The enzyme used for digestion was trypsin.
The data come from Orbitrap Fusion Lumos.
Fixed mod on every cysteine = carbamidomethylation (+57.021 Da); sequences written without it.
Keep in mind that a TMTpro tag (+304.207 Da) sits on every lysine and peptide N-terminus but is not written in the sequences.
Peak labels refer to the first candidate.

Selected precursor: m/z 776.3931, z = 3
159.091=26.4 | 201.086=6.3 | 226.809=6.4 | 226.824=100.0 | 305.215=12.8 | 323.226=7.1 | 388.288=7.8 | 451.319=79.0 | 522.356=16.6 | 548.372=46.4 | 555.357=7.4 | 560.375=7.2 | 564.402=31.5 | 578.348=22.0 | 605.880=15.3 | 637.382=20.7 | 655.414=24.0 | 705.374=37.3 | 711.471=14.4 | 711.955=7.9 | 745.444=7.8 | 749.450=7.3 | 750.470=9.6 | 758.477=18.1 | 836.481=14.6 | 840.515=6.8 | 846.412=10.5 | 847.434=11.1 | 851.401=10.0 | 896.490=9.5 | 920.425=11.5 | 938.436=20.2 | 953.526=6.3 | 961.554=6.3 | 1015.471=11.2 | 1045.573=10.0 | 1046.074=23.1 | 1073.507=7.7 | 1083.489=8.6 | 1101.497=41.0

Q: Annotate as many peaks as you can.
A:
159.091 → imm W
305.215 → intact tag
451.319 → y_1
564.402 → y_2
711.471 → y_3
840.515 → y_4
851.401 → b_4
920.425 → b_5-H2O
938.436 → b_5
1073.507 → a_6
1083.489 → b_6-H2O
1101.497 → b_6

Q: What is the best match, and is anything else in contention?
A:
1) WMNDSYWAEEFLK | almost certain

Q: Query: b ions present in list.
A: b4, b5 and b6.

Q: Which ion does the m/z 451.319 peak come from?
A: m/z: 451.319 | Ion: y_1 | Description: the last residue (K), charge 1+

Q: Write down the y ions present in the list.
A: y1, y2, y3 and y4.